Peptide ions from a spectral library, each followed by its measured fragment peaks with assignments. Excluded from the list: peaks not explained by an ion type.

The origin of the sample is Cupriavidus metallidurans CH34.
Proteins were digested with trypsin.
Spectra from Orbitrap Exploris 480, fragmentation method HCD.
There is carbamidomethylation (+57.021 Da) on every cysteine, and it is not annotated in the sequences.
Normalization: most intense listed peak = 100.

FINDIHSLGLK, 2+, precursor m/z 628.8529
x 147.113; ab 19; ann y(1) | x 233.165; ab 100; ann a(2) | x 261.161; ab 19; ann b(2) | x 317.218; ab 11; ann y(3)
x 480.220; ab 11; ann int(NDIH) | x 498.780; ab 10; ann y(9)++ | x 517.335; ab 29; ann y(5) | x 654.394; ab 27; ann y(6)
x 767.475; ab 22; ann y(7) | x 882.499; ab 13; ann y(8) | x 996.547; ab 47; ann y(9)
Reliability: 0.99

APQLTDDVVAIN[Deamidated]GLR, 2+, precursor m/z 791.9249
x 169.097; ab 53; ann b(2) | x 175.119; ab 100; ann y(1) | x 297.155; ab 28; ann b(3) | x 345.223; ab 58; ann y(3)
x 644.377; ab 30; ann y(6) | x 1072.558; ab 34; ann y(10) | x 1173.611; ab 61; ann y(11) | x 1286.675; ab 37; ann y(12)
Reliability: 0.98

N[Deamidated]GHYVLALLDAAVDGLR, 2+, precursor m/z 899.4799
x 175.119; ab 66; ann y(1) | x 282.118; ab 32; ann a(3) | x 310.114; ab 91; ann b(3) | x 345.225; ab 84; ann y(3)
x 445.184; ab 32; ann a(4) | x 473.178; ab 68; ann b(4) | x 544.252; ab 19; ann a(5) | x 572.244; ab 69; ann b(5)
x 701.392; ab 56; ann y(7) | x 816.420; ab 28; ann y(8) | x 929.505; ab 30; ann y(9) | x 1042.589; ab 45; ann y(10)
x 1113.625; ab 100; ann y(11) | x 1226.712; ab 96; ann y(12) | x 1325.780; ab 63; ann y(13) | x 1488.843; ab 40; ann y(14)
Reliability: 0.95